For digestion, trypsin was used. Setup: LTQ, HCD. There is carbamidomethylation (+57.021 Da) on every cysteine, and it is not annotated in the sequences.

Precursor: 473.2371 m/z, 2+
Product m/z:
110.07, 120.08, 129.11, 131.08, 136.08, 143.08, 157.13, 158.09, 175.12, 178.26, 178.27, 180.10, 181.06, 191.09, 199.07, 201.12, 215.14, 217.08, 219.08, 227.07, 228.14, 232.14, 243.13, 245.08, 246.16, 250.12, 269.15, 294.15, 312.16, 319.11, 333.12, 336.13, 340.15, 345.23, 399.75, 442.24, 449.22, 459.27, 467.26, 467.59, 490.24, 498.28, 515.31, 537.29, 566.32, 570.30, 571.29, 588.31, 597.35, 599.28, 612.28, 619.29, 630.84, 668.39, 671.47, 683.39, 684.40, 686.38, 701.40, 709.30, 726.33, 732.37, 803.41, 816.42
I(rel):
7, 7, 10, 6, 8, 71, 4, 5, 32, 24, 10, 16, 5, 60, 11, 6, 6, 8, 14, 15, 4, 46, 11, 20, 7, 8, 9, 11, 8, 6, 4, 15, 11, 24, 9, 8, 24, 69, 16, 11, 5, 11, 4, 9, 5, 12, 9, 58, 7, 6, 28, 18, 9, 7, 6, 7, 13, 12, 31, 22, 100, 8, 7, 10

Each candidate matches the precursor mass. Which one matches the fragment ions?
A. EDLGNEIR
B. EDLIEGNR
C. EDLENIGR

Choose C, EDLENIGR. The b and y ion matches total 5 for A, 5 for B and 8 for C.

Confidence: 0.99
Annotation: y1-NH3 (158.09) | y1 (175.12) | a2 (217.08) | b2-H2O (227.07) | y2 (232.14) | b2 (245.08) | b3-H2O (340.15) | y3 (345.23) | y4-NH3 (442.24) | y4 (459.27) | y5-H2O (570.30) | y5-NH3 (571.29) | y5 (588.31) | y6-H2O (683.39) | y6 (701.40) | y7 (816.42)
Likely co-fragmented peptide: REGFELAVSRPR (3+, m/z 472.93): b4 (490.24) | y4 (515.31) | b5 (619.29) | b6 (732.37) | b7 (803.41)